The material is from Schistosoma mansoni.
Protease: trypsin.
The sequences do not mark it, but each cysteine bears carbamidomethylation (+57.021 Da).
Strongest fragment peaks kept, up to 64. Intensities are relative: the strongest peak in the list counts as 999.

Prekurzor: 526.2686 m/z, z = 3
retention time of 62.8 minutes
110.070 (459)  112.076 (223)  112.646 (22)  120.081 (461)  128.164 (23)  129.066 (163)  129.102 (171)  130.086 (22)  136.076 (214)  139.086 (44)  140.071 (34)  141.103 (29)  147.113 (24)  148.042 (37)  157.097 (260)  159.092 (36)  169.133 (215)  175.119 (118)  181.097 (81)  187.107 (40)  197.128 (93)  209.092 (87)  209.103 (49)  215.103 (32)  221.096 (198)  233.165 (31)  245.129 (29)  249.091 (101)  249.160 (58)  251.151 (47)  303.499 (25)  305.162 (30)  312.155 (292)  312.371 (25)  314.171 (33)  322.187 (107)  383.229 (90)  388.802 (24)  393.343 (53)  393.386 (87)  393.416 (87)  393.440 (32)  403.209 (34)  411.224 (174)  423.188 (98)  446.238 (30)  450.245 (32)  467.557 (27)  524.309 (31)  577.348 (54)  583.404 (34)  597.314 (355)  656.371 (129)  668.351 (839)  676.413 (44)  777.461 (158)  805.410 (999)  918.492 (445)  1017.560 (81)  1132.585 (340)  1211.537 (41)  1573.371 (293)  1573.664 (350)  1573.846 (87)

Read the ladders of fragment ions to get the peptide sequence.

A precursor at m/z 526.2686 with charge 3+ means a neutral mass of 1575.784 Da.

We read the y series from the C-terminus, starting from water plus a proton (19.018):
y1 175.119: +156.101 = R
y2 322.187: +147.068 = F
y3 450.245: +128.058 = Q
y4 597.314: +147.069 = F
y5 668.351: +71.037 = A
y6 805.410: +137.059 = H
y7 918.492: +113.082 = L/I
y8 1017.560: +99.068 = V
y9 1132.585: +115.025 = D
Mass difference, last y ion to MH+: 444.21 = a gap, left open

What the steps support is <444.21>DVLHAFQFR; they leave the rest open. Read L as L or I.

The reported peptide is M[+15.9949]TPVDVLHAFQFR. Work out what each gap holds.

444.21: M[+15.9949]TPV, 444.204 by calculation
Calculated mass 1575.787 Da; observed 1575.784 Da.

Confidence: firm
Peak identities: 805.41: y6 | 668.35: y5 | 120.08: immonium F | 110.07: immonium H | 918.49: y7 | 597.31: y4 | 1132.59: y9 | 312.16: int PVD | 169.13: int PV-CO | 221.10: a2 | 411.22: y10+++ | 175.12: y1 | 322.19: y2 | 249.09: b2 | 197.13: int PV | 1017.56: y8 | 209.10: int HA | 251.15: int LH | 187.11: int VD-CO | 403.21: y6++ | 314.17: int VDV | 215.10: int VD | 450.25: y3 | 524.31: int PVDVL | 305.16: y2-NH3